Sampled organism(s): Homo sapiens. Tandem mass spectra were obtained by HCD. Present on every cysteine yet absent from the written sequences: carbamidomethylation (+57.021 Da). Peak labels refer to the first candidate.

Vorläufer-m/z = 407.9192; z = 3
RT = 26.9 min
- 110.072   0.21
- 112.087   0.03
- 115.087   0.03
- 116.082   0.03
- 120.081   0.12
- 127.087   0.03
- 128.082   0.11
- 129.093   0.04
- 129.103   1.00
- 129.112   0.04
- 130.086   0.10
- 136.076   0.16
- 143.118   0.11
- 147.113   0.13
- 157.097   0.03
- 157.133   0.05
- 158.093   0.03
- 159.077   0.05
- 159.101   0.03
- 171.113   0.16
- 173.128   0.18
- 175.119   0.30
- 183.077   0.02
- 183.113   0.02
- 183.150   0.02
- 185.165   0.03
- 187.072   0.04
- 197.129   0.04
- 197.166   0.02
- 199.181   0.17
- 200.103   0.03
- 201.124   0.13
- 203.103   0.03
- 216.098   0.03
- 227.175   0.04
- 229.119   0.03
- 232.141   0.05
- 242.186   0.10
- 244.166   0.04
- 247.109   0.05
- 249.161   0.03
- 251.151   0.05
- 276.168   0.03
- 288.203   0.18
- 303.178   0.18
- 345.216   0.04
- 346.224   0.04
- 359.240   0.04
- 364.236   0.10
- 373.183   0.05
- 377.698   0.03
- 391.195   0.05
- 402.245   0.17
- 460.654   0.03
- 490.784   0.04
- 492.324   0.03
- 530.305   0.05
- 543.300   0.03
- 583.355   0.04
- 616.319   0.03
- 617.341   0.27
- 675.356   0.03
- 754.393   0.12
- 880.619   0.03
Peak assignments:
Imm-H: 110.072
Imm-R-NH3: 112.087
Imm-R: 129.112
y1-NH3: 158.093
y1: 175.119
y2: 232.141
b2: 242.186
y3: 303.178
int ILH: 364.236
y7++: 377.698
y4: 402.245
y9++: 490.784
y5: 530.305
y6: 617.341
y7: 754.393
ID: LKILHSQVAGR, 0.99
Mods: none; Calculated mass: 1220.7353 Da; Mass error: +0.4 ppm; Explained intensity: 31%; Bonds covered: 8 of 10; Order not fixed by the main ion series: L1-K2